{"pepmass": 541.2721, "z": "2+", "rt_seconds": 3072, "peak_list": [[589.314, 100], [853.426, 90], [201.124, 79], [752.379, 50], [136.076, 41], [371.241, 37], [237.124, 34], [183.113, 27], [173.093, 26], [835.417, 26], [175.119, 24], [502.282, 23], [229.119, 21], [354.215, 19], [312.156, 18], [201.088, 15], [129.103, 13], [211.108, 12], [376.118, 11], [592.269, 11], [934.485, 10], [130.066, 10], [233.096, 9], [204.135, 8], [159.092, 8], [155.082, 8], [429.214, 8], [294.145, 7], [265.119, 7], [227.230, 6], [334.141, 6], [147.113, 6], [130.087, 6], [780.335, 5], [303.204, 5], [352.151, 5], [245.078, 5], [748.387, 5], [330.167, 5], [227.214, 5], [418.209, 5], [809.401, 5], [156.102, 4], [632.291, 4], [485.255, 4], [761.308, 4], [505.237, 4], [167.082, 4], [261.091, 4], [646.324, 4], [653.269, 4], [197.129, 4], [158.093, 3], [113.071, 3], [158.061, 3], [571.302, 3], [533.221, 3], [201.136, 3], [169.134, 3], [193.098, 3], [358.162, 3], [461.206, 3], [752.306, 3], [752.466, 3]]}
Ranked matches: {"EVTYSMPVR": "99%"}
Modified residues: none; Monoisotopic mass: 1080.5274 Da; Organism: Danio rerio; Observed mass: 1080.530 Da; Order taken from the database: E1-V2, P7-V8
Annotated peaks: 589.31 y5, 853.43 y7, 201.12 a2, 752.38 y6, 136.08 Imm-Y, 371.24 y3, 237.12 int TY-CO, 835.42 y7-H2O, 175.12 y1, 502.28 y4, 229.12 b2, 354.22 y3-NH3, 312.16 b3-H2O, 211.11 b2-H2O, 934.49 y8-H2O, 265.12 int TY, 334.14 int TYS-H2O, 352.15 int TYS, 330.17 b3, 418.21 y7-H2O^2, 485.26 y4-NH3, 197.13 int PV, 158.09 y1-NH3, 571.30 y5-H2O, 169.13 int PV-CO

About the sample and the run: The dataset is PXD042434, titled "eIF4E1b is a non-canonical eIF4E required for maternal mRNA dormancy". The sample derives from Danio rerio. Proteins were subjected to digestion with trypsin. Fragmentation mode: HCD.